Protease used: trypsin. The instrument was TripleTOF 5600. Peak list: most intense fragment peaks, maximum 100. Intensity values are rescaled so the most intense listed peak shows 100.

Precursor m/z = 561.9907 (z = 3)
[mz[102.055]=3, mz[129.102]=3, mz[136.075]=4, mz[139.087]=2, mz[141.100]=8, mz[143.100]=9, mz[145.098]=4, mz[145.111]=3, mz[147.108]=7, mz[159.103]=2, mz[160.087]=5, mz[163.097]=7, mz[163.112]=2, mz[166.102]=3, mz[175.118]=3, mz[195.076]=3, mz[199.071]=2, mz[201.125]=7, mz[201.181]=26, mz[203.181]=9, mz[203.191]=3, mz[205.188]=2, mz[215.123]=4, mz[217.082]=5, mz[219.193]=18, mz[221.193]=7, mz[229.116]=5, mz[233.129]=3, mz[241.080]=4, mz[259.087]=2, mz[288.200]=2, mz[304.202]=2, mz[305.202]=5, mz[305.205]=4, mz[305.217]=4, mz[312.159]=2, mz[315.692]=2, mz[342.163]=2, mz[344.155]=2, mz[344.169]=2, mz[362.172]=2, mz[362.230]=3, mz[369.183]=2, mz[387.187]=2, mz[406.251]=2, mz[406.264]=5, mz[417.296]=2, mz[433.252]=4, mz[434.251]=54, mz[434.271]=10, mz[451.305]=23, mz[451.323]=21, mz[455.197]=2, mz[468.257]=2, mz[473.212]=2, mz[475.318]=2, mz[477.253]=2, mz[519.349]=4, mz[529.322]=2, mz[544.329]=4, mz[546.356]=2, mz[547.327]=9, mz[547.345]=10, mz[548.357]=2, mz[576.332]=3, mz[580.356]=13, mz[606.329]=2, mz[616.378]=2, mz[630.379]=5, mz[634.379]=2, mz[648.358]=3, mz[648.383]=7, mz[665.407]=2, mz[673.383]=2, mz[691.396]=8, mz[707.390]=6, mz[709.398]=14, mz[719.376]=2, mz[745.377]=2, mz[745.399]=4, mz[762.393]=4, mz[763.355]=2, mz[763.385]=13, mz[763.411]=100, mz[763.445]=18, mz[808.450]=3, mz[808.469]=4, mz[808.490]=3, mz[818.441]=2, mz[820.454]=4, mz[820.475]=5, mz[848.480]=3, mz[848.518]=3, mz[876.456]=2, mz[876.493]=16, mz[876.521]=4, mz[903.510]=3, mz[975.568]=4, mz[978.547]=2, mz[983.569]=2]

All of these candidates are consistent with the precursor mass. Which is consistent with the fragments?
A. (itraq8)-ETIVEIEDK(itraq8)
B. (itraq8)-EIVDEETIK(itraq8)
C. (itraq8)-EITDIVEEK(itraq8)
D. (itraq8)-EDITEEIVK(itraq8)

C ((itraq8)-EITDIVEEK(itraq8)).

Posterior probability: 0.99
Assigned peaks:
| m/z | ion |
|---|---|
| 451.323 | y1 |
| 580.356 | y2 |
| 709.398 | y3 |
| 808.469 | y4 |
| 434.251 | b1 |
| 547.345 | b2 |
| 648.383 | b3 |
| 763.411 | b4 |
| 876.493 | b5 |
| 975.568 | b6 |
| 691.396 | y3-H2O |
| 529.322 | b2-H2O |
| 630.379 | b3-H2O |
| 745.399 | b4-H2O |
| 406.264 | a1 |
| 519.349 | a2 |
| 199.071 | TD-H2O internal |
| 217.082 | TD internal |
| 229.116 | DI internal |
| 102.055 | Imm-E |